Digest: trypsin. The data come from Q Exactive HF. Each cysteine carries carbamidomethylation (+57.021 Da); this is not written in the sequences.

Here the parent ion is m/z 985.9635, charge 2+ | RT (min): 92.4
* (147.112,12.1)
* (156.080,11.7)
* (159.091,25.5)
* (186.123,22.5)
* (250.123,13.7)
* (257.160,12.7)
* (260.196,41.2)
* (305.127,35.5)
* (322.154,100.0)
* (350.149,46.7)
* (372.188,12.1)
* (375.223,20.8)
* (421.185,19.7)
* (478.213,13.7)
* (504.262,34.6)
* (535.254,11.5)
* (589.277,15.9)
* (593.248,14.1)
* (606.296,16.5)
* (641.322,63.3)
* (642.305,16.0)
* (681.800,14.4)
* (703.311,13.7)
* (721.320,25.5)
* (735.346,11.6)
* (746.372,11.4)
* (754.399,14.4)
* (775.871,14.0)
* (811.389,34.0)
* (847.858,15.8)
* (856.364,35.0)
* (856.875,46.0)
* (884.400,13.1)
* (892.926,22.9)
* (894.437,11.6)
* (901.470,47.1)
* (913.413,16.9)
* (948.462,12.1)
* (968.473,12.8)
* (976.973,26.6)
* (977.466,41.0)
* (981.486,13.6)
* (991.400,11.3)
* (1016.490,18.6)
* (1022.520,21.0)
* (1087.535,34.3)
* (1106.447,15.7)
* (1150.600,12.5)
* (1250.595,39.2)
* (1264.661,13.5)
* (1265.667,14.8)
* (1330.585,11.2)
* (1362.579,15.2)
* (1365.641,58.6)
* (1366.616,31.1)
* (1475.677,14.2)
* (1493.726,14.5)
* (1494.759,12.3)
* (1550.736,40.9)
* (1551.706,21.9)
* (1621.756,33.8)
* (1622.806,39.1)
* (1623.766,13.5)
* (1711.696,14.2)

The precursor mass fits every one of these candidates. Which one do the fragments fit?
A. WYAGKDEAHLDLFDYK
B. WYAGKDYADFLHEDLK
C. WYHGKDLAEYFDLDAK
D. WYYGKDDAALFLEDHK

WYAGKDYADFLHEDLK, labeled B.

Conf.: 99%
Fragment annotation: 147.112 y1 | 260.196 y2 | 375.223 y3 | 504.262 y4 | 641.322 y5 | 754.399 y6 | 901.470 y7 | 1016.490 y8 | 1087.535 y9 | 1250.595 y10 | 1365.641 y11 | 1493.726 y12 | 1550.736 y13 | 775.871 y13^2 | 1621.756 y14 | 811.389 y14^2 | 892.926 y15^2 | 350.149 b2 | 421.185 b3 | 478.213 b4 | 606.296 b5 | 721.320 b6 | 884.400 b7 | 1330.585 b11 | 1711.696 b14 | 856.364 b14^2 | 1475.677 y12-H2O | 589.277 b5-NH3 | 703.311 b6-H2O | 847.858 b14-NH3^2 | 322.154 a2 | 976.973 parent-H2O^2 | 977.466 parent-NH3^2 | 186.123 internal-GK | 257.160 internal-AGK | 159.091 imm. W